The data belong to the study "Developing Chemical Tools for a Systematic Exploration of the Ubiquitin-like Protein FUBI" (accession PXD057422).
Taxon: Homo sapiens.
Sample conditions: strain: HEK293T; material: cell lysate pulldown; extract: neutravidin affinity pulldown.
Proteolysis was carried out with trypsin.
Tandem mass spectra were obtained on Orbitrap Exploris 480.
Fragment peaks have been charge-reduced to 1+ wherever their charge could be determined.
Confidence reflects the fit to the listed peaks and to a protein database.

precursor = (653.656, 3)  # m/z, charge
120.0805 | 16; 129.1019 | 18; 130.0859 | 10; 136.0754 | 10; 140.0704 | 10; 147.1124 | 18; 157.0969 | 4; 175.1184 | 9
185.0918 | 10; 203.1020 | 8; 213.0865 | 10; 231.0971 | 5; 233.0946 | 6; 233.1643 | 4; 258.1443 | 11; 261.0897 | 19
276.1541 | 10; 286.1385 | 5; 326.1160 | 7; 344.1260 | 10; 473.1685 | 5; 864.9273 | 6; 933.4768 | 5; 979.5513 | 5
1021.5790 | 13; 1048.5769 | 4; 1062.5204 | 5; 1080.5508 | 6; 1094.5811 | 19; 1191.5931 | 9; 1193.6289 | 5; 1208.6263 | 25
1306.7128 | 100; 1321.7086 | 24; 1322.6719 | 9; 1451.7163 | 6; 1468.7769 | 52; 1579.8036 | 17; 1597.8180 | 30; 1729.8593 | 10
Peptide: ETMQ[+0.9840]FLNDRLASYLEK, high
Chemical formula: C86H135N21O29S | Backbone bonds with an ion: 9 of 15 | Precursor neutral mass: 1957.946 Da
Interpreted peaks: {"120.0805": "imm F", "129.1019": "y1-H2O", "130.0859": "y1-NH3", "136.0754": "imm Y", "147.1124": "y1", "203.1020": "a2", "213.0865": "b2-H2O", "231.0971": "b2", "233.0946": "internal-TM", "258.1443": "y2-H2O", "261.0897": "internal-MQ[+0.9840]", "276.1541": "y2", "344.1260": "b3-H2O", "473.1685": "b4-H2O", "864.9273": "y14²⁺", "979.5513": "y8", "1094.5811": "y9", "1191.5931": "y10-NH3", "1208.6263": "y10", "1321.7086": "y11", "1468.7769": "y12", "1579.8036": "y13-H2O", "1597.8180": "y13"}